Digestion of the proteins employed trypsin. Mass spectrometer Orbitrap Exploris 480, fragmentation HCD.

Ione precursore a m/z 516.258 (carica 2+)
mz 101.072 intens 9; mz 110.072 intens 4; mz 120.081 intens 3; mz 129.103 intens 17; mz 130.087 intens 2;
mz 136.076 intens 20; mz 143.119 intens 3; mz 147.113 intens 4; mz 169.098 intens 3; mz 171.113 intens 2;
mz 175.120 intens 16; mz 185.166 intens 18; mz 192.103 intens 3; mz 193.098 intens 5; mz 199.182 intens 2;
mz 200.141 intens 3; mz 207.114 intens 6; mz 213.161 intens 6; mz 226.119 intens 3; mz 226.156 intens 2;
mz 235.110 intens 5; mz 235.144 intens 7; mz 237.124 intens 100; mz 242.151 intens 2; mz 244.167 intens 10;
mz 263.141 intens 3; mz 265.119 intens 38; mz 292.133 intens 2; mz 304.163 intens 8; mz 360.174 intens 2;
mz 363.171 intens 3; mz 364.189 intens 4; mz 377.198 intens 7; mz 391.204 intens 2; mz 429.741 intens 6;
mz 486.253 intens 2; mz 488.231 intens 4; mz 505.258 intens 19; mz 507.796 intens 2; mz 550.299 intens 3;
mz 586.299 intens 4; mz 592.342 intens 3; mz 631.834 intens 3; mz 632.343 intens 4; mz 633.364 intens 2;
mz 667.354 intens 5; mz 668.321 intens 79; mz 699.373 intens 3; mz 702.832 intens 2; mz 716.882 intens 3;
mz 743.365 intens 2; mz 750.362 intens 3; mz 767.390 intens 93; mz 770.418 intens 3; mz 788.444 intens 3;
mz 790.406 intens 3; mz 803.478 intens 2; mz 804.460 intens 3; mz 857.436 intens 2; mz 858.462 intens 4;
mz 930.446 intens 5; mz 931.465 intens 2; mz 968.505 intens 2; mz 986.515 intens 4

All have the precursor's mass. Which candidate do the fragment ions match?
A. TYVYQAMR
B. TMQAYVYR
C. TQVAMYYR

A fits best. Matched ions (b and y): 8 for A, 2 for B and 2 for C.

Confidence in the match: 99%
Peak labels: 175.120 (y1); 377.198 (y3); 505.258 (y4); 668.321 (y5); 767.390 (y6); 930.446 (y7); 265.119 (b2); 364.189 (b3); 360.174 (y3-NH3); 488.231 (y4-NH3); 750.362 (y6-NH3); 237.124 (a2); 235.144 (int(YV-CO)); 263.141 (int(YV)); 292.133 (int(YQ)); 101.072 (Q immonium); 136.076 (Y immonium)